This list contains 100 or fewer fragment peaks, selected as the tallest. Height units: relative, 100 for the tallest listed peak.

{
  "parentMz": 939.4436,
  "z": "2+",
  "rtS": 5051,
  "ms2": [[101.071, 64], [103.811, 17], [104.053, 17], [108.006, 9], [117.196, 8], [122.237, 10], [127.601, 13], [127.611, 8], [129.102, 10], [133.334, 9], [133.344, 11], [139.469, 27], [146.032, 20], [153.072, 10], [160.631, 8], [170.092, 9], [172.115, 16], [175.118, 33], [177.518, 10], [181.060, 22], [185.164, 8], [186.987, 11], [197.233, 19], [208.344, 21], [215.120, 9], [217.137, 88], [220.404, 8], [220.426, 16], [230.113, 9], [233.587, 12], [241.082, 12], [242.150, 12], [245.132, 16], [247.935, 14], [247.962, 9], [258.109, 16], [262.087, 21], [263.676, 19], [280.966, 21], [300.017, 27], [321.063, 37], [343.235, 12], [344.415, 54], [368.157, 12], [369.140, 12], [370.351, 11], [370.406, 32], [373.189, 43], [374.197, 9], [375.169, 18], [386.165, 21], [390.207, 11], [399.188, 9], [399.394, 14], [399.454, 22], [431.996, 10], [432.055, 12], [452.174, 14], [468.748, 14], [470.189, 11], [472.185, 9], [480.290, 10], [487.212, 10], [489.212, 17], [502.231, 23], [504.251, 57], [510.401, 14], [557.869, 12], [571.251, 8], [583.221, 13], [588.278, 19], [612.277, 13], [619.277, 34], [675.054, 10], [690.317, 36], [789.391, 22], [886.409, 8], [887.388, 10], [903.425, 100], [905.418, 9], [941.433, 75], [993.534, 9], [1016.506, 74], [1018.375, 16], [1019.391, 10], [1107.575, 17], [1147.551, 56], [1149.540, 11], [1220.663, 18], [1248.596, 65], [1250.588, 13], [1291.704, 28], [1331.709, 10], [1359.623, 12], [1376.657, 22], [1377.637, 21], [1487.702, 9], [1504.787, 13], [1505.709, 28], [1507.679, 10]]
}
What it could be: {"MIQEQTMLNVADNSGAR": "very high"}
PTMs: none
Chemical formula: C75H128N24O28S2
Calculated monoisotopic mass: 1876.8771 Da
Share of listed intensity explained: 43%
Residues whose order the peaks leave open: M1-I2, S14-A16
Peak annotations: 903.43: y9, 217.14: a2, 1016.51: y10, 1248.60: y12, 101.07: immonium Q, 504.25: y5, 1147.55: y11, 373.19: b3, 690.32: y7, 619.28: y6, 175.12: y1, 1505.71: y14, 502.23: b4, 789.39: y8, 1376.66: y13, 386.17: internal QEQ, 104.05: immonium M, 245.13: b2, 612.28: b5-18, 368.16: internal QEQ-18, 1359.62: y13-17, 390.21: y4, 487.21: internal QEQT, 1487.70: y14-18, 886.41: y9-17

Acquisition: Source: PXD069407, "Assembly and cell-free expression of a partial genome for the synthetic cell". A multicistronic plasmid carrying several genes relevant to a synthetic cell, forming a partial minimal genome, was expressed in the recombinant PURE cell-free system. The sample: material: cell-free expression reaction (PURE system); time: 16 h at 37 °C; extract: tryptic digest. Protease: trypsin. Mass spectrometer: Q Exactive.